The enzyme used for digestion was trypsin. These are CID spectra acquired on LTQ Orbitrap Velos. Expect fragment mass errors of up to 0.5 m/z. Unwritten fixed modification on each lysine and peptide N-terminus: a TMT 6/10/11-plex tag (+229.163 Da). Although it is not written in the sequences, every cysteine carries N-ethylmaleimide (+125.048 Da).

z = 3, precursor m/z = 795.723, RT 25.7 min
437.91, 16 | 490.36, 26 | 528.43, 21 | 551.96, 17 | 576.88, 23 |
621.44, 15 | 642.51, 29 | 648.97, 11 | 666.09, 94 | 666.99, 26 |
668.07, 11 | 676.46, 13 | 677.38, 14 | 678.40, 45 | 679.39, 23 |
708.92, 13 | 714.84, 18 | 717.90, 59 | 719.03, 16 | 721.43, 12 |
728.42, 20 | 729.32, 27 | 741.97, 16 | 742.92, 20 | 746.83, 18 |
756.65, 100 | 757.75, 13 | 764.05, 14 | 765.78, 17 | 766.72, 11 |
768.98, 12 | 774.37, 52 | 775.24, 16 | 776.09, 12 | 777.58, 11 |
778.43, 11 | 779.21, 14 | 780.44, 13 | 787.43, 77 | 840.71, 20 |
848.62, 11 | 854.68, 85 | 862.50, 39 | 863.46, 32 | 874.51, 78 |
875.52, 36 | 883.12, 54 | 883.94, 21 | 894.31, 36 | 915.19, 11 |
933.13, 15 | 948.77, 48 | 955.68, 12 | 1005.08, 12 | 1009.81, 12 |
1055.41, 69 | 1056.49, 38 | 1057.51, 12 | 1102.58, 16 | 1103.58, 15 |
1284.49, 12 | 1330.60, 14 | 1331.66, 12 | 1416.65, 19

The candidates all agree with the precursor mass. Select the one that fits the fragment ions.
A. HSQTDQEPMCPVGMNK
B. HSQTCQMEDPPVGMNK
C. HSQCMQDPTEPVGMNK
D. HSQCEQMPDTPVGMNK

A
Count of matched b and y ions: 20 for A, 12 for B, 12 for C and 12 for D.

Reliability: confident, 99%
Annotated peaks:
y2	490.36
y3	621.44
y4	678.40
y5	777.58
y6	874.51
y6++	437.91
y7	1102.58
y7++	551.96
y9	1330.60
y9++	666.09
b7	1055.41
b7++	528.43
b8++	576.88
b9++	642.51
b10++	756.65
b12++	854.68
b13++	883.12
b14++	948.77
y4 M+1	679.39
y6 M+1	875.52
b7 M+1	1056.49
y9 M+1	1331.66